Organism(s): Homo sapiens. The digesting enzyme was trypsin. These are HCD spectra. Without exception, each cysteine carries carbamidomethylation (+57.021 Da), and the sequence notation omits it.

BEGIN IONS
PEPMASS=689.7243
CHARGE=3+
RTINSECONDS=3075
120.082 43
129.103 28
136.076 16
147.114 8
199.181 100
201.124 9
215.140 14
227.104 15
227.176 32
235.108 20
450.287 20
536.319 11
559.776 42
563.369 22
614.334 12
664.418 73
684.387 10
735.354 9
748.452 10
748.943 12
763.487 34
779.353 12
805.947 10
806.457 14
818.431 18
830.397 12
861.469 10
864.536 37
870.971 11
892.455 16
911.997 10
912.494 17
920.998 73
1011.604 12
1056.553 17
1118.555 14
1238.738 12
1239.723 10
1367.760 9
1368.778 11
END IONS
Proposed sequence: LITEDKEGGLFTVTLFRK
Posterior probability: 99%
Modifications: none
Chemical formula: C95H155N23O28
Calculated mass: 2066.1412 Da
Mass error: +4.8 ppm
Bond coverage: 11 of 17
From protein: V-type proton ATPase subunit C 2 (ATP6V1C2, Q8NEY4)
Marked peaks:
147.114: y(1)
450.287: y(3)
563.369: y(4)
664.418: y(5)
763.487: y(6)
864.536: y(7)
1011.604: y(8)
1238.738: y(11)
1367.760: y(12)
684.387: y(12)²⁺
805.947: y(14)²⁺
920.998: y(16)²⁺
614.334: y(16)³⁺
227.176: b(2)
1056.553: b(10)
129.103: y(1)-H2O
861.469: y(15)-H2O²⁺
911.997: y(16)-H2O²⁺
912.494: y(16)-NH3²⁺
199.181: a(2)
201.124: int TV
215.140: int IT
120.082: imm F